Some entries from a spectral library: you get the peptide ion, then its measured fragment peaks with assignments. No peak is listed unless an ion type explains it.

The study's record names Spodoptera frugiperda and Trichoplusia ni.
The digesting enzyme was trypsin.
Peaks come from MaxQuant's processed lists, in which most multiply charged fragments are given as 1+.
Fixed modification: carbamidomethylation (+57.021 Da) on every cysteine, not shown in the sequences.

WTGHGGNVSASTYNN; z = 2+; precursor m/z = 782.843
110.072:10 <imm(H)>,
133.061:28 <y1>,
136.076:100 <imm(Y)>,
159.076:7 <internal TG>,
159.092:20 <imm(W)>,
171.076:9 <internal ST-18>,
189.087:6 <internal ST>,
229.093:11 <y2-18>,
230.077:42 <y2-17>,
237.123:21 <internal TY-28>,
247.104:47 <y2>,
265.118:10 <internal TY>,
278.114:30 <internal YN>,
288.134:7 <b2>,
393.139:16 <y3-17>,
410.167:9 <y3>,
454.221:9 <a4>,
482.215:9 <b4>,
539.236:6 <b5>,
596.255:5 <b6>,
693.275:8 <b7-17>,
710.301:19 <b7>,
791.359:5 <b8-18>,
792.344:9 <b8-17>,
809.369:28 <b8>,
878.386:31 <b9-18>,
896.404:6 <b9>,
939.439:5 <a10>,
949.423:26 <b10-18>,
967.437:27 <b10>,
1036.454:24 <b11-18>,
1054.463:8 <b11>,
1137.511:17 <b12-18>,
1155.515:7 <b12>
How sure: 99%

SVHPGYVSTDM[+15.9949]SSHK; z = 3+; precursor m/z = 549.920
110.072:100 <imm(H)>,
127.087:28 <internal PG-28>,
129.102:91 <y1-18>,
130.086:12 <y1-17>,
136.076:15 <imm(Y)>,
147.113:16 <y1>,
155.082:17 <internal PG>,
159.113:15 <a2>,
187.108:4 <b2>,
225.099:4 <internal SH>,
235.120:19 <internal HP>,
266.160:6 <y2-18>,
284.172:10 <y2>,
306.156:22 <b3-18>,
318.146:20 <internal PGY>,
324.167:42 <b3>,
371.204:4 <y3>,
417.215:5 <internal PGYV>,
455.201:7 <internal HPGY>,
458.237:9 <y4>,
478.242:7 <b5>,
541.274:11 <y5-64>,
605.267:11 <y5>,
613.311:24 <a6>,
641.304:36 <b6>,
656.299:11 <y6-64>,
712.379:6 <a7>,
720.301:13 <y6>,
740.373:9 <b7>,
757.349:7 <y7-64>,
809.394:5 <b8-18>,
821.347:11 <y7>,
844.379:12 <y8-64>,
908.376:12 <y8>
How sure: 99%